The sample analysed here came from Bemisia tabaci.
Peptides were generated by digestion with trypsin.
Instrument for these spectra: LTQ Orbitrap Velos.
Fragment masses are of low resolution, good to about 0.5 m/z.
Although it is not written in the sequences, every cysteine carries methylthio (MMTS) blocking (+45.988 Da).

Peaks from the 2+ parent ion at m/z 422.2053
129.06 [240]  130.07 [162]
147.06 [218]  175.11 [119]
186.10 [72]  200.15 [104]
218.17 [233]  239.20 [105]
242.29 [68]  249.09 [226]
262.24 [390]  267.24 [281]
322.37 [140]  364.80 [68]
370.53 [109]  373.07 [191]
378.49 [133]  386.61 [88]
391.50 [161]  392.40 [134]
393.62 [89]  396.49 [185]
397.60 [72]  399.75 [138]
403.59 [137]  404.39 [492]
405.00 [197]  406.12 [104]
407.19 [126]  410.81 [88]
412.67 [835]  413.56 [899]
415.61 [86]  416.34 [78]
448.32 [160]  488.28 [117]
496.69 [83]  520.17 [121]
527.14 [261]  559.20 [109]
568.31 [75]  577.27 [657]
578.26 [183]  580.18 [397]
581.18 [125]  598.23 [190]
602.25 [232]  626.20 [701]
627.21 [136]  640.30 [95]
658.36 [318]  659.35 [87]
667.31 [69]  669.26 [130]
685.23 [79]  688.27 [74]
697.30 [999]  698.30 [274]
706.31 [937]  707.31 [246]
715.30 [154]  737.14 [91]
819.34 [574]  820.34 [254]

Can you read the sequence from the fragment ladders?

With m/z 422.2053 and charge 2+, the precursor has a neutral mass of 842.396 Da.

With water plus a proton (19.018) as the starting point, the y ladder from the C-terminus reads:
y1 147.06: +128.04 = K/Q
y2 218.17: +71.11 = A
y4 448.32: +230.15 = a gap (could be D + D, or E + T, or M + V, in either order)
y5 577.27: +128.95 = E
y6 706.31: +129.04 = E
The whole peptide (MH+) lies 137.09 above the last y ion, matching H

b series, N-terminal end first, starting from the mass of a proton (1.007):
b(n) 527.14: +526.13 = an open gap
b(n) 626.20: +99.06 = V
b(n) 697.30: +71.10 = A
The last b ion falls 128.09 short of MH+ minus water, which corresponds to K/Q

Between the cleavages of b 527.14 and y 448.32, by the precursor mass: 131.05 = M

Matched peptide: HEEMVAK. Calculated mass: 842.396 Da. Note that the steps do not separate K from Q.

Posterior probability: 0.99
Assigned peaks: 697.30 b6, 706.31 y6, 413.56 precursor-H2O^2+, 626.20 b5, 577.27 y5, 698.30 b6 isotope, 527.14 b4, 707.31 y6 isotope, 129.06 y1-H2O, 218.17 y2, 249.09 b2-H2O, 147.06 y1, 578.26 y5 isotope, 448.32 y4, 627.21 b5 isotope, 200.15 y2-H2O, 688.27 y6-H2O